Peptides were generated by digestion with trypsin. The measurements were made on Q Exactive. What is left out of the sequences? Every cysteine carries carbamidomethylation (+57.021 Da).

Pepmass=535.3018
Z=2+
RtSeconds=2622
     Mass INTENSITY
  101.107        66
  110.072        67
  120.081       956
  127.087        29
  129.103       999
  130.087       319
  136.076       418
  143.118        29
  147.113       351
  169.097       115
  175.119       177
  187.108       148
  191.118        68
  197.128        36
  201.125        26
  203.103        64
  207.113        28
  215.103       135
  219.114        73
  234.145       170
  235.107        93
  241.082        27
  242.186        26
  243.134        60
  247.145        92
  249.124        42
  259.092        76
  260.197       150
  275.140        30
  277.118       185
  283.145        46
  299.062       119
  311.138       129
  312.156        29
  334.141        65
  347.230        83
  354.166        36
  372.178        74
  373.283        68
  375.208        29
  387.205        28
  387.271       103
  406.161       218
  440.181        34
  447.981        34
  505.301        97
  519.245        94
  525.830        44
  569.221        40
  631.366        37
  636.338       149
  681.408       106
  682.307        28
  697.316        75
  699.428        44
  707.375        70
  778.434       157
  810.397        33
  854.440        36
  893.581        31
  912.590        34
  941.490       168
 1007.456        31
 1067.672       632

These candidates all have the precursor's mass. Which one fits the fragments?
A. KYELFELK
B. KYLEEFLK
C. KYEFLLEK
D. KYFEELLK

D, namely KYFEELLK.

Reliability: firm
Peak assignments: y1 = 147.11; y2 = 260.20; y3 = 373.28; y5 = 631.37; y6 = 778.43; y7 = 941.49; b5 = 697.32; b6 = 810.40; y1-H2O = 129.10; y1-NH3 = 130.09; y2-H2O = 242.19; b2-NH3 = 275.14; a1 = 101.11; int EEL-H2O = 354.17; int EEL = 372.18; int FEE = 406.16; int YFE = 440.18; int FEEL = 519.25; int YFEE = 569.22; F immonium = 120.08; Y immonium = 136.08
Looks chimeric with: VDFAMGTLSK, charge 2, m/z 534.77; its peaks: b2 = 215.10; y2 = 234.15; y3 = 347.23; y5 = 505.30; y6 = 636.34; y7 = 707.38; y8 = 854.44